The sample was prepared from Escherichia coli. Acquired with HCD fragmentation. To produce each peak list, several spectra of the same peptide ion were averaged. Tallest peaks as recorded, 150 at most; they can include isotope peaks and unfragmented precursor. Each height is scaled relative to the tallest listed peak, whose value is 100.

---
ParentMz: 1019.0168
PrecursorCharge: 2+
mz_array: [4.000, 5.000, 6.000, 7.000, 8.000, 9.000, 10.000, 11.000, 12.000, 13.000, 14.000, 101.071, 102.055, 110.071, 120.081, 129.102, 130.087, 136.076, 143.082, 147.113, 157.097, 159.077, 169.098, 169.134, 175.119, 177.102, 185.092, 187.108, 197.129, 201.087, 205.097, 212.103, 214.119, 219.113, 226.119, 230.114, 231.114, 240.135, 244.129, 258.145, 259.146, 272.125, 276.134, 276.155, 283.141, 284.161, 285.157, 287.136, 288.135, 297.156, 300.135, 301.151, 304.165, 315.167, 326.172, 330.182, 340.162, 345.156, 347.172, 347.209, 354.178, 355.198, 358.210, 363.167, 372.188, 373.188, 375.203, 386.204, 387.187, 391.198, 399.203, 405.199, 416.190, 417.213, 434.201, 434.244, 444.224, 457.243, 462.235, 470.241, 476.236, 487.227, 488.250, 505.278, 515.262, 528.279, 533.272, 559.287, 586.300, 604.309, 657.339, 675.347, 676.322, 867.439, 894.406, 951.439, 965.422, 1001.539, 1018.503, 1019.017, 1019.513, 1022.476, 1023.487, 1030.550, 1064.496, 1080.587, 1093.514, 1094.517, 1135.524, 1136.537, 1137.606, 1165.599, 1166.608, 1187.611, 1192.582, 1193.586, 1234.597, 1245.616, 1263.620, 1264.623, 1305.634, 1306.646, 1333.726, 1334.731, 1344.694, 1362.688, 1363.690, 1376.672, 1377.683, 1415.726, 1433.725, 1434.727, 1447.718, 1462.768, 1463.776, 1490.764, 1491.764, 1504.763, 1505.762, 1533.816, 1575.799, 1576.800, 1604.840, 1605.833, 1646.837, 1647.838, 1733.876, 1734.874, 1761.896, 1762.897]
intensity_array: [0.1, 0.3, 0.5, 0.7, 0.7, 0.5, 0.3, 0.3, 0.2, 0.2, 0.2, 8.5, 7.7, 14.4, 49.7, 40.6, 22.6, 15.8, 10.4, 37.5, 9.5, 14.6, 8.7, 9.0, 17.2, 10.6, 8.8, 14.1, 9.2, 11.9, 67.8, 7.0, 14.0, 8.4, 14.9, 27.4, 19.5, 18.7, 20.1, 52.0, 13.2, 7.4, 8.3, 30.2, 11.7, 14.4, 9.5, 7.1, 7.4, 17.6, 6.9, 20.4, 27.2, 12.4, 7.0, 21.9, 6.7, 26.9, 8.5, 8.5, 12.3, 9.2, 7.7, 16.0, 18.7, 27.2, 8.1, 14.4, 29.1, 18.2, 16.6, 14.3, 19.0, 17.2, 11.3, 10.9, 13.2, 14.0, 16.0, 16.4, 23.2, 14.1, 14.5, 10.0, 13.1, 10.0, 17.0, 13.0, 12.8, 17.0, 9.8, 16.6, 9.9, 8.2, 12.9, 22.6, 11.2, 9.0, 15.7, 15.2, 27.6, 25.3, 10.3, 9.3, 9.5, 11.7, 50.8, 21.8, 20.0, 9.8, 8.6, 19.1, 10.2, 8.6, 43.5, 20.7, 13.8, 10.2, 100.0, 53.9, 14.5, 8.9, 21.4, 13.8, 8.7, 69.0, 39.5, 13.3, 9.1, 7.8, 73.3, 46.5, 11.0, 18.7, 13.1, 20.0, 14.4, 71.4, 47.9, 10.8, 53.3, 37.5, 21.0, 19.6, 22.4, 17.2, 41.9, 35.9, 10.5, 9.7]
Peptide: FGVSAAAAVAVAAGPVEAAEEK with a sodium ion in place of a proton (+21.982 Da) (unlocalised) 99%
From protein: Large ribosomal subunit protein bL12 (rplL, P0A7K2)
Matched peaks: 102.055 = Imm-E, 120.081 = Imm-F, 129.102 = y1-H2O, 130.087 = y1-NH3, 143.082 = internal-AA, 147.113 = y1, 157.097 = internal-GV, 159.077 = internal-SA, 169.098 = internal-VS-H2O, 169.134 = internal-PV-CO, 177.102 = a2, 187.108 = internal-VS, 197.129 = internal-PV, 201.087 = internal-AE, 205.097 = b2, 212.103 = internal-SAA-H2O, 214.119 = internal-AAA, 226.119 = internal-AGP, 230.114 = internal-SAA, 244.129 = internal-GVS, 258.145 = y2-H2O, 259.146 = y2-H2O iso1, 272.125 = internal-AAE, 276.155 = y2, 285.157 = internal-AAAA, 297.156 = internal-AAGP, 301.151 = internal-SAAA, 304.165 = b3, 315.167 = internal-GVSA, 373.188 = b4-H2O, 387.187 = y3-H2O, 391.198 = b4, 405.199 = y3, 434.244 = a5, 444.224 = b5-H2O, 462.235 = b5, 476.236 = y4, 505.278 = a6, 515.262 = b6-H2O, 533.272 = b6, 586.300 = b7-H2O, 604.309 = b7, 657.339 = b8-H2O, 675.347 = b8, 867.439 = y19++, 951.439 = y9, 1019.017 = p++, 1019.513 = p++ iso1, 1022.476 = y10, 1023.487 = y10 iso1, 1093.514 = y11, 1094.517 = y11 iso1, 1192.582 = y12, 1193.586 = y12 iso1, 1245.616 = y13-H2O, 1263.620 = y13, 1264.623 = y13 iso1, 1362.688 = y14, 1363.690 = y14 iso1, 1415.726 = y15-H2O, 1433.725 = y15, 1434.727 = y15 iso1, 1462.768 = a17, 1463.776 = a17 iso1, 1490.764 = b17, 1491.764 = b17 iso1, 1504.763 = y16, 1505.762 = y16 iso1, 1575.799 = y17, 1576.800 = y17 iso1, 1646.837 = y18, 1647.838 = y18 iso1, 1733.876 = y19, 1734.874 = y19 iso1